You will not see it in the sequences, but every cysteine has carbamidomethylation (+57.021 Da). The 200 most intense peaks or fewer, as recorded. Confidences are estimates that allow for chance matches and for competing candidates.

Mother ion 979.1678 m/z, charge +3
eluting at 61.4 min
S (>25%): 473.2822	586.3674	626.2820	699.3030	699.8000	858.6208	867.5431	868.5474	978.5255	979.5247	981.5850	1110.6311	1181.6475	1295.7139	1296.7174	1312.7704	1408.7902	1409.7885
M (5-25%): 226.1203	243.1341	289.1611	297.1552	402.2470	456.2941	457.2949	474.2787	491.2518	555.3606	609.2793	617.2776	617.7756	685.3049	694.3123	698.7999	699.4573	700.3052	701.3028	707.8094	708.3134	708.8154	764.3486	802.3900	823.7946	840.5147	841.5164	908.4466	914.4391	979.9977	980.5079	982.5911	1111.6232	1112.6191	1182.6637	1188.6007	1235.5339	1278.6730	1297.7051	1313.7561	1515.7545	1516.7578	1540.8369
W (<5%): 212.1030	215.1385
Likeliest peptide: QGQWHINDASNYLLNAENPALIALNR
How sure: confident, 99%
Modified residues: none
Formula: C129H199N39O40
Theoretical neutral mass: 2934.4737 Da
Mass error: +2.7 ppm
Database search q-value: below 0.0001
Precursor neutral mass: 2934.482 Da
Annotated peaks: internal NP = 212.10, y2 = 289.16, y3 = 402.25, y4 = 473.28, y5 = 586.37, b11-H2O 2+ = 617.28, b11-NH3 2+ = 617.78, b11 2+ = 626.28, b12-H2O 2+ = 698.80, b12-NH3 2+ = 699.30, y6 = 699.46, b12-NH3 2+ isotope = 699.80, b12-NH3 2+ 2nd isotope = 700.31, b12 2+ = 707.81, b13 2+ = 764.35, y8 = 867.54, y8 isotope = 868.55, y9 = 981.59, y9 isotope = 982.59, y10 = 1110.63, y11 = 1181.65, y12-NH3 = 1278.67, y12 = 1295.71, y12 isotope = 1296.72, y13 = 1408.79, y13 isotope = 1409.79

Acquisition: Proteolysis: trypsin. Recorded with HCD fragmentation (instrument: Q Exactive HF).